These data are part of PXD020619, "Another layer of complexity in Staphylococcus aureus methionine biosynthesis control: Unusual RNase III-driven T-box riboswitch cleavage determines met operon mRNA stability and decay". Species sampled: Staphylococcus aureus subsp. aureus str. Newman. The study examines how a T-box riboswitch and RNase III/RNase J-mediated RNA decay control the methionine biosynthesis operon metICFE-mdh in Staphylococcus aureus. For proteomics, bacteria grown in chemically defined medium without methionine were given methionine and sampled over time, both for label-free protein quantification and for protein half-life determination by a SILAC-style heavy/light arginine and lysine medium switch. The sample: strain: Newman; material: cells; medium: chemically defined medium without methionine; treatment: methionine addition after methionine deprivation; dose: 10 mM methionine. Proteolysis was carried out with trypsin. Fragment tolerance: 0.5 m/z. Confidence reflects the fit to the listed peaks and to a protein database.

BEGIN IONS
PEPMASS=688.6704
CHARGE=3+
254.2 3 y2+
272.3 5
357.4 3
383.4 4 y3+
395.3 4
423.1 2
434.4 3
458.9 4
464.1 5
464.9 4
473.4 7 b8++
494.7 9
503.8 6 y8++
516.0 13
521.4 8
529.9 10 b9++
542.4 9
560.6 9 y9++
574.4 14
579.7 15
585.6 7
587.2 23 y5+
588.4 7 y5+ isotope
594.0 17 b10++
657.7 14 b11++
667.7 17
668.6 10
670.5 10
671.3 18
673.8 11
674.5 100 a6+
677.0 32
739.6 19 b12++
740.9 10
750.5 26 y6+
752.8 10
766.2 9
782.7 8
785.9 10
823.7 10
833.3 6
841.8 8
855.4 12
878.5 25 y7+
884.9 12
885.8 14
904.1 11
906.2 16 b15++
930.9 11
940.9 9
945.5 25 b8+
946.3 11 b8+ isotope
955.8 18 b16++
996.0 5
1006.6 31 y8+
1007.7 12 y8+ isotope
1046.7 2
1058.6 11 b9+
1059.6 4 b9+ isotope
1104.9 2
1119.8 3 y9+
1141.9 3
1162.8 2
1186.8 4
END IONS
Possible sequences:
1. AMDR(+10.01)FANEIQQYGFEVK(+8.01) (confidence 0.99)
Modifications: a heavy SILAC label on R4 and a heavy SILAC label on K17 | Theoretical neutral mass: 2062.9901 Da | Precursor mass error: -0.4 ppm | Share of listed intensity explained: 53% | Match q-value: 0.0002 | From protein: Putative dipeptidase SAV1751 (SAV1751, Q7A2R1) | Residues: 360-376 | Organism: Staphylococcus aureus | Residues the ladder does not order: A1-E8, G13-F14